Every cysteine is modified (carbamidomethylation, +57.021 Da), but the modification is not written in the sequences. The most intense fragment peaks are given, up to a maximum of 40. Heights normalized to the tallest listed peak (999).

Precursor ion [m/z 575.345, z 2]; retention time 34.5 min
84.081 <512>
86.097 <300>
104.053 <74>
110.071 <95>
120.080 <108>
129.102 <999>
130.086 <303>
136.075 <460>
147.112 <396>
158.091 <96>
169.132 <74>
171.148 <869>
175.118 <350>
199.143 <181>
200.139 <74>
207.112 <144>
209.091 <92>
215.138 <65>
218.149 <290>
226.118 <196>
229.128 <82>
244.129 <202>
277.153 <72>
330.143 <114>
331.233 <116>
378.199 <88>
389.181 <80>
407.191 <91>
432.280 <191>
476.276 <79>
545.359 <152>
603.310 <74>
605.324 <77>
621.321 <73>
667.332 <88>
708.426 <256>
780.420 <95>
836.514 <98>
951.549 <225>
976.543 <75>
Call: VVDKYITLAK, probability 99%
Elemental formula: C54H92N12O15; Calculated monoisotopic mass: 1148.6805 Da; Matched intensity: 76%; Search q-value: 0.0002; Observed mass: 1148.675 Da; Order taken from the database: none
What each peak is:
84.081 <512> = Imm-K-NH3
86.097 <300> = Imm-L/I
104.053 <74> = unknown
110.071 <95> = unknown
120.080 <108> = unknown
129.102 <999> = y1-H2O
130.086 <303> = y1-NH3
136.075 <460> = Imm-Y
147.112 <396> = y1
158.091 <96> = unknown
169.132 <74> = unknown
171.148 <869> = a2
175.118 <350> = unknown
199.143 <181> = b2
200.139 <74> = y2-H2O
207.112 <144> = unknown
209.091 <92> = unknown
215.138 <65> = int IT
218.149 <290> = y2
226.118 <196> = unknown
229.128 <82> = unknown
244.129 <202> = int DK
277.153 <72> = int YI
330.143 <114> = unknown
331.233 <116> = y3
378.199 <88> = int YIT
389.181 <80> = unknown
407.191 <91> = int DKY
432.280 <191> = y4
476.276 <79> = y8²⁺
545.359 <152> = y5
603.310 <74> = unknown
605.324 <77> = b5
621.321 <73> = unknown
667.332 <88> = unknown
708.426 <256> = y6
780.420 <95> = unknown
836.514 <98> = y7
951.549 <225> = y8
976.543 <75> = unknown

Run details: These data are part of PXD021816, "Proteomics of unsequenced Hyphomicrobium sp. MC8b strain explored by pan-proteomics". Species: Hyphomicrobium sp. MC8b. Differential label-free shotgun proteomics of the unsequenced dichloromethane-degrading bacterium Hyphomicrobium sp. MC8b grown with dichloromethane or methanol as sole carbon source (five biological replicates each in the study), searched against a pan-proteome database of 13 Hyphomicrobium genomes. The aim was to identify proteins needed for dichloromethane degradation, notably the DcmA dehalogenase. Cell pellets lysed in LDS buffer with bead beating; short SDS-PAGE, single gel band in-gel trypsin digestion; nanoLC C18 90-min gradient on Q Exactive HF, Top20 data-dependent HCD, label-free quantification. Sample conditions: strain: MC8b; material: cells; medium: mineral minimal medium; time: exponential phase; genome: PRJEB40967. Cleavage enzyme: trypsin. These spectra were measured on Q Exactive HF.